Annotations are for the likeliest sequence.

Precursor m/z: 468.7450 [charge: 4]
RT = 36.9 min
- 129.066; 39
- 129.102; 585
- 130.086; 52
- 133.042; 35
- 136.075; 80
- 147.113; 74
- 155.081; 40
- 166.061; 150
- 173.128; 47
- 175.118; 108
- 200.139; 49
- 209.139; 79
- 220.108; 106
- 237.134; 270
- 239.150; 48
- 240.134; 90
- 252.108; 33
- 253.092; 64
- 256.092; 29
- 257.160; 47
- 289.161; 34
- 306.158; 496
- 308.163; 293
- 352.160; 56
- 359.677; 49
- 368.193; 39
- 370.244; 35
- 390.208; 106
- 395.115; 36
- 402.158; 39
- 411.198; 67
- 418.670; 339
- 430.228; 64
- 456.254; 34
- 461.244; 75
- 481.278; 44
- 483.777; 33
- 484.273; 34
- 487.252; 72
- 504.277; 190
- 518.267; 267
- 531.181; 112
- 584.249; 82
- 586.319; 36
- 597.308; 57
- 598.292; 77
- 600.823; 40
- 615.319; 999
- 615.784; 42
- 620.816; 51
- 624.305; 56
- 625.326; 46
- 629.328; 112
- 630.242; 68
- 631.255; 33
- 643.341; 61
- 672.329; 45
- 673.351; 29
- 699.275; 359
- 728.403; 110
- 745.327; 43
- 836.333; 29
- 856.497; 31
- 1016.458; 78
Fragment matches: y5 at 518.267, b12++ at 629.328, y7 at 728.403, y1 at 175.118, y3 at 390.208, b10 at 1016.458, y4 at 461.244, b5 at 487.252, b4 at 430.228, b12-NH3++ at 620.816, b2 at 200.139, b7 at 672.329, y11++ at 600.823, internal QGSE at 402.158, internal QKI at 370.244, y9-NH3++ at 484.273, y2 at 289.161, y9-H2O++ at 483.777, y8 at 856.497
Hits:
1. KATEGQGSEQKIPGATNR (confidence 99%)
Chemical formula: C76H130N26O29; Precursor mass error: +0.6 ppm; From protein: Antithrombin-III (SERPINC1, P41361); Organism: Bos taurus; Precursor neutral mass: 1870.951 Da
Likely interfering peptide: VHDYDMR, charge 2, m/z 468.21; its peaks: b2 at 237.134, y2 at 306.158, b3 at 352.160, y4 at 584.249, y5 at 699.275, y6 at 836.333

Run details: The study covers Homo sapiens and Mus musculus. Digestion: trypsin. Instrument: Q Exactive.